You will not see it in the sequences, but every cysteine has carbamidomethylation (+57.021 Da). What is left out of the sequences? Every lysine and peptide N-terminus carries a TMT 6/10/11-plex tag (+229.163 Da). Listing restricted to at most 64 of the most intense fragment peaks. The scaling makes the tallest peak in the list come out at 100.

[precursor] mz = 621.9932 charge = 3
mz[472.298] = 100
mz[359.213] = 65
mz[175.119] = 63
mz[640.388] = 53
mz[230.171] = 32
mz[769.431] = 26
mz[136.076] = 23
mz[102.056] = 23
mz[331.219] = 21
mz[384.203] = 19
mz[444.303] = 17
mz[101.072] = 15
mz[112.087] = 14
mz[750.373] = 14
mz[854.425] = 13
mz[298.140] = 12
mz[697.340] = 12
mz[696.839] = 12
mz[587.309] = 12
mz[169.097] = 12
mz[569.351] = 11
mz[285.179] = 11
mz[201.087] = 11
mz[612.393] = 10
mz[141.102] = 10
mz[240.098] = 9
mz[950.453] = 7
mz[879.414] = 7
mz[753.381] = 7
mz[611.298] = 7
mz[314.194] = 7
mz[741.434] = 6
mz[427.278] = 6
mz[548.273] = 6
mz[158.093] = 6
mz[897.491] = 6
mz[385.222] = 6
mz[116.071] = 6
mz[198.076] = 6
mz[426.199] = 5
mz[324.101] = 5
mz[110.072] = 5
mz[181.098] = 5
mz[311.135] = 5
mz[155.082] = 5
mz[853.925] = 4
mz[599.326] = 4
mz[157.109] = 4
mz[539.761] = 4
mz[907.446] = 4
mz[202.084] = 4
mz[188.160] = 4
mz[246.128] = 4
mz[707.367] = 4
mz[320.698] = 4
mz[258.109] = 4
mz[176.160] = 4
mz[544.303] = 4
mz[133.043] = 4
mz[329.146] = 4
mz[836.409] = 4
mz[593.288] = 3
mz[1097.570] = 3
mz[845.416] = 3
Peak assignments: y1 +R 175.119; y2 +R 331.219; y3 +I 444.303; y5++ +YC 384.203; y8++ +QAE 548.273; y11++ +PAE 696.839; y12++ +L 753.381; b1 +E 359.213; b2 +L 472.298; b3 +P 569.351; b4 +A 640.388; b5 +E 769.431; b6 +Q 897.491; b8 +AE 1097.570; y1-H2O 157.109; y1-NH3 158.093; y2-NH3 314.194; y3-NH3 427.278; y4-NH3 587.309; y5-NH3 750.373; y6-NH3 879.414; y7-NH3 950.453; y8-NH3++ 539.761; a4 612.393; a5 741.434; internal PA-CO 141.102; internal PA 169.097; internal AE 201.087; internal EQ-H2O 240.098; internal EQ 258.109; internal PAE 298.140; internal AEQ-H2O 311.135; internal YC 324.101; internal AEQ 329.146; internal PAEQ 426.199; internal YCIR 593.288; immonium Q 101.072; immonium E 102.056; immonium R-NH3 112.087; immonium C(cam) 133.043; immonium Y 136.076; tag ion 230.171; y11++ isotope 697.340
Peptide call: ELPAEQAEYCIRR
Reliability: 99%
PTMs: only the fixed ones
Formula: C77[13C]4H131N22[15N]O25S
Precursor mass error: +3.5 ppm
Intensity explained: 86%
Bond coverage: 10 of 12
Protein match: Alpha-actinin-3 (Actn3, O88990)
Residues: 859-871
Species: Mus musculus
Measured neutral mass: 1862.958 Da

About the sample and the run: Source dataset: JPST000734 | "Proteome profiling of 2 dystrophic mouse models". Sample origin: Mus musculus. Digest: trypsin. Instrument = Q Exactive; fragmentation = HCD.